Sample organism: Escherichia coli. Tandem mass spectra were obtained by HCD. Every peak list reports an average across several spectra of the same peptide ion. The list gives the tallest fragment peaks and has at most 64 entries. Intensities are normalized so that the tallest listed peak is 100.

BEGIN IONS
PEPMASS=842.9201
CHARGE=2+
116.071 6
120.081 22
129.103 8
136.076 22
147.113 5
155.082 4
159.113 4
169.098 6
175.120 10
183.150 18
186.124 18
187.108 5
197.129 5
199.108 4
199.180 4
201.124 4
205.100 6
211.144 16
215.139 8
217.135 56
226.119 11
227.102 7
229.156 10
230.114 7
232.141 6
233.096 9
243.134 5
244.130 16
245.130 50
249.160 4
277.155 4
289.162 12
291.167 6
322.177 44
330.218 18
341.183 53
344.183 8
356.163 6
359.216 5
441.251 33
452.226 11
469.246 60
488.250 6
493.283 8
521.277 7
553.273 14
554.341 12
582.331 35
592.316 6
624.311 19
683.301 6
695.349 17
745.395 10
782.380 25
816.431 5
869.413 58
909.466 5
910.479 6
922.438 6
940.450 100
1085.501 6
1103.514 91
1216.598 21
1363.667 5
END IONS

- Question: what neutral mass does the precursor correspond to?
  It is 1683.826 Da, since (m/z − 1.00728) × 2 gives that value.

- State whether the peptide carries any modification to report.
  Yes, the following: cyclisation to pyroglutamate on E1.

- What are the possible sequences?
  E[-18.0106]IPFLYASSAATYGGR, probability 99%

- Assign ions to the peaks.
  y1 at 175.120, y2 at 232.141, y3 at 289.162, y4 at 452.226, y5 at 553.273, y6 at 624.311, y7 at 695.349, y8 at 782.380, y9 at 869.413, y10 at 940.450, y11 at 1103.514, y12 at 1216.598, y13 at 1363.667, b3 at 322.177, b4 at 469.246, b5 at 582.331, b6 at 745.395, b7 at 816.431, y10-H2O at 922.438, y11-H2O at 1085.501, a2 at 197.129, a4 at 441.251, a5 at 554.341, int. IP-CO at 183.150, int. IP at 211.144, int. PF-CO at 217.135, int. AAT-H2O at 226.119, int. SAA at 230.114, int. AAT at 244.130, int. PF at 245.130, int. LY-CO at 249.160, int. LY at 277.155, int. PFLY at 521.277, int. PFLYA at 592.316, F immonium at 120.081, Y immonium at 136.076

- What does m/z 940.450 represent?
  At m/z 940.450 the ion is y10, which denotes the last 10 residues (ASSAATYGGR), charge 1+.

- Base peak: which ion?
  At m/z 940.450: y10, corresponding to the last 10 residues (ASSAATYGGR), charge 1+.